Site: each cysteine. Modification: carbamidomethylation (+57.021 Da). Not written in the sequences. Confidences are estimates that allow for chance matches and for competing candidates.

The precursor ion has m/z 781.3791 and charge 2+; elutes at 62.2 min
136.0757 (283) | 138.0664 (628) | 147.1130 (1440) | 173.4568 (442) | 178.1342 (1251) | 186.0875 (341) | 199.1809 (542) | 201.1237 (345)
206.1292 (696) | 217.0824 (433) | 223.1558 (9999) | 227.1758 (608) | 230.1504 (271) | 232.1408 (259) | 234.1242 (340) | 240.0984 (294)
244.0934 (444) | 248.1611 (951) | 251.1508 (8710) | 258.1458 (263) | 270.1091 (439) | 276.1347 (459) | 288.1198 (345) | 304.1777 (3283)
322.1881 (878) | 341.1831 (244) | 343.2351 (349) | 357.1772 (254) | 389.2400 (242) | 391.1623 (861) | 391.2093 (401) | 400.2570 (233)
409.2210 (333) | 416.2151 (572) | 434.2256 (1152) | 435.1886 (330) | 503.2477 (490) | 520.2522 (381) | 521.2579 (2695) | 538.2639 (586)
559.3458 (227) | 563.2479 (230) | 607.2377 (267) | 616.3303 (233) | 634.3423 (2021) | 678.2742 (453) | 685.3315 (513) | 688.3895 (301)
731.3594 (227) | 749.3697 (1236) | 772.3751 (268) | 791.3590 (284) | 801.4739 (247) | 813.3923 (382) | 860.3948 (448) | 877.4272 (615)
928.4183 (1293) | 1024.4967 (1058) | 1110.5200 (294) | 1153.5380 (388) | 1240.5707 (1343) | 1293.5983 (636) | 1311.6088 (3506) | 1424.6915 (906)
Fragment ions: 147.1130 y1 +K | 248.1611 y2 +T | 434.2256 y4 +EG | 521.2579 y5 +S | 634.3423 y6 +L | 749.3697 y7 +D | 877.4272 y8 +Q | 1024.4967 y9 +F | 1153.5380 y10 +E | 1240.5707 y11 +S | 1311.6088 y12 +A | 1424.6915 y13 +L | 251.1508 b2 +HL | 322.1881 b3 +A | 409.2210 b4 +S | 538.2639 b5 +E | 685.3315 b6 +F | 813.3923 b7 +Q | 928.4183 b8 +D | 230.1504 y2-H2O | 416.2151 y4-H2O | 503.2477 y5-H2O | 616.3303 y6-H2O | 731.3594 y7-H2O | 860.3948 y8-NH3 | 1293.5983 y12-H2O | 304.1777 b3-H2O | 391.2093 b4-H2O | 520.2522 b5-H2O | 1110.5200 b10-H2O | 223.1558 a2 | 772.3751 prec-H2O^2 | 201.1237 internal LS | 217.0824 internal SE | 244.0934 internal QD | 270.1091 internal ASE-H2O | 276.1347 internal FQ | 288.1198 internal ASE | 357.1772 internal QDL | 391.1623 internal FQD | 435.1886 internal ASEF
Top hit: HLASEFQDLSEGTK
How sure: high
Competing matches: none close
Elemental formula: C67H104N18O25; Precursor error: +1.1 ppm; Intensity explained: 85%; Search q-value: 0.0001; Organism: Fusobacterium nucleatum; Residues the ladder does not order: E11-G12

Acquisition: The sample is from Fusobacterium nucleatum subsp. nucleatum ATCC 23726. Proteolytic enzyme: trypsin. Fragmentation: HCD; instrument: Orbitrap Fusion.